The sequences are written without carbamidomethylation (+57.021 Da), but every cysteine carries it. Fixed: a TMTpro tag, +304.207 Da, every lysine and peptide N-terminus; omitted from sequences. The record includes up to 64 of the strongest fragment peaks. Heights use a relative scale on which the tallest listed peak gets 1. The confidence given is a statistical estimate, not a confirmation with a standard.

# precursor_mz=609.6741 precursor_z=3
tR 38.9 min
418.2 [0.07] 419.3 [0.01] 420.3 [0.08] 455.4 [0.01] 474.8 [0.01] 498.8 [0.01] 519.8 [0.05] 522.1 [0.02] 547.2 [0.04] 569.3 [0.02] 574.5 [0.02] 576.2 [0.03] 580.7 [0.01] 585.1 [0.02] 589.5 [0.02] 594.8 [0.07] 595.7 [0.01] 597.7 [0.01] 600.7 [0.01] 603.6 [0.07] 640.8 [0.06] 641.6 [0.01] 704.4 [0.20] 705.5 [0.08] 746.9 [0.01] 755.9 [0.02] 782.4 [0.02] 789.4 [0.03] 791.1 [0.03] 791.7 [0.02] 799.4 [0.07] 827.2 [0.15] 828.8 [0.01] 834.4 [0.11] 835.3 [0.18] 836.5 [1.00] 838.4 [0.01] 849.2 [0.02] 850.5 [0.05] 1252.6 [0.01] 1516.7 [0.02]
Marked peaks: y4+ (418.2), y4+ 13C (419.3), b1+ (420.3), b4++ (519.8), y5+ (547.2), b5++ (576.2), b6++ (640.8), y10++ (704.4), y7+ (789.4), b10++ (827.2)
Sequence: DGKELEETAAR (confidence 99%)
Elemental formula: C65[13C]14H133N17[15N]4O27 | Calculated mass: 1826.0031 Da | Precursor error: -1.4 ppm | Intensity explained: 26% | Bonds covered: 6 of 10 | From protein: Titin (TTN, Q8WZ42) | Observed mass: 1826.000 Da | Order not fixed by the main ion series: G2-E4, T8-A10

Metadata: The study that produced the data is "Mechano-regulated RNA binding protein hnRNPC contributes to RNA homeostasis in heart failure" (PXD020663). Biological source: Homo sapiens. The digesting enzyme was trypsin. Spectra from Orbitrap Fusion Lumos, fragmentation method CID. Fragment tolerance: 0.5 m/z.